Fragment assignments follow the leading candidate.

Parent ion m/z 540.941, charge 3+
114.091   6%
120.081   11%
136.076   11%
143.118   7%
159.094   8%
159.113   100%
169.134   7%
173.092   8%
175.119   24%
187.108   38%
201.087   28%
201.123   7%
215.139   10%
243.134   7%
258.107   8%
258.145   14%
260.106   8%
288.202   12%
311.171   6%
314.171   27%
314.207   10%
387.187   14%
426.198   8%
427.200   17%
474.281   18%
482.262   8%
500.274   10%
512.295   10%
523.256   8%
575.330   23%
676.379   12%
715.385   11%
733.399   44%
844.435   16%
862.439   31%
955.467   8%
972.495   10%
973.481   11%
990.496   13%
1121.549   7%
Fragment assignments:
| m/z | ion |
|---|---|
| 159.11 | a2 |
| 733.40 | y6 |
| 187.11 | b2 |
| 862.44 | y7 |
| 201.09 | int AE |
| 314.17 | int AEL |
| 175.12 | y1 |
| 575.33 | y4 |
| 474.28 | y3 |
| 844.44 | y7-H2O |
| 387.19 | b4 |
| 258.15 | b3 |
| 990.50 | y8 |
| 288.20 | y2 |
| 676.38 | y5 |
| 973.48 | y8-NH3 |
| 715.39 | y6-H2O |
| 972.50 | y8-H2O |
| 500.27 | b5 |
| 215.14 | int EL-CO |
| 258.11 | int QE |
| 173.09 | int AE-CO |
| 482.26 | b5-H2O |
| 260.11 | int MQ |
| 159.09 | immonium W |
| 1121.55 | y9 |
| 243.13 | int EL |
Candidate peptides:
- SVAELMQEGTTWLR | 0.99
Mods: none
Formula: C70H113N19O23S
Theoretical neutral mass: 1619.7977 Da
Share of listed intensity explained: 82%
Bonds covered: 12 of 13
Precursor neutral mass: 1619.801 Da
Residues whose order the peaks leave open: S1-V2

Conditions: The peptides result from digestion with trypsin. Instrument: Q Exactive (fragmentation by HCD).